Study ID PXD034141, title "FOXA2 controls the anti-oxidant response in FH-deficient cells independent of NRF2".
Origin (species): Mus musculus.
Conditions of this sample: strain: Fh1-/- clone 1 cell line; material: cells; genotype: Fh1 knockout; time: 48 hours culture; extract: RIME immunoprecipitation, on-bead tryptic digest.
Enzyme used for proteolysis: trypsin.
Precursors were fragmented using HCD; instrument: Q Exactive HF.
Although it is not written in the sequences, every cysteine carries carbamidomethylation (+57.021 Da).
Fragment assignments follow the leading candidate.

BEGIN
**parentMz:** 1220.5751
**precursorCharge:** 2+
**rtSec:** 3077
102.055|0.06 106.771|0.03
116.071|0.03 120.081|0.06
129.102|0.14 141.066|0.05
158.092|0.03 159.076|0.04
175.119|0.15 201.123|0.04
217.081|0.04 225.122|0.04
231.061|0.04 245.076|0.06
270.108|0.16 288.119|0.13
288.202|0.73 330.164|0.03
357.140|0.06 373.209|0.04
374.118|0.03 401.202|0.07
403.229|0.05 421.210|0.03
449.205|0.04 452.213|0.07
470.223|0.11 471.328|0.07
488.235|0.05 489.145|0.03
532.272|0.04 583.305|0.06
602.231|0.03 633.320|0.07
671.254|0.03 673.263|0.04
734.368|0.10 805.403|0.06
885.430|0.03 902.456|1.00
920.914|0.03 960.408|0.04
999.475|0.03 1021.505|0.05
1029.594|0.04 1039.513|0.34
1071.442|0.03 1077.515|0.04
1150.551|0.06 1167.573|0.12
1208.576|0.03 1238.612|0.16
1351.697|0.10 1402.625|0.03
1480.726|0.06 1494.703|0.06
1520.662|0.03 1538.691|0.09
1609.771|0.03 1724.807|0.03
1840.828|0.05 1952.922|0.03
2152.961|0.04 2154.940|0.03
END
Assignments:
mz,ion
175.119,y1
288.202,y2
403.229,y3
532.272,y4
633.320,y5
734.368,y6
805.403,y7
902.456,y8
1039.513,y9
1167.573,y10
1238.612,y11
1351.697,y12
1480.726,y13
1609.771,y14
1724.807,y15
1952.922,y17
159.076,b2
288.119,b3
401.202,b4
488.235,b5
960.408,b9
1538.691,b14
2152.961,b20
158.092,y1-NH3
885.430,y8-NH3
1021.505,y9-H2O
1150.551,y10-NH3
141.066,b2-H2O
270.108,b3-H2O
470.223,b5-H2O
583.305,b6-H2O
1071.442,b10-H2O
373.209,a4
201.123,IS internal
217.081,SE internal
231.061,DD internal
245.076,DE internal
330.164,SEI internal
374.118,DEE internal
489.145,DDEE internal
102.055,imm. E
Match: ASEISIDDEELAQHPATTEDIR (confidence 0.99)
PTMs: none
Elemental formula: C101H162N28O42
Error: -1.8 ppm
Intensity explained: 82%
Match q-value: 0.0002
Organism: Mus musculus
Measured neutral mass: 2439.136 Da
Residues whose order the peaks leave open: A1-S2, I6-D7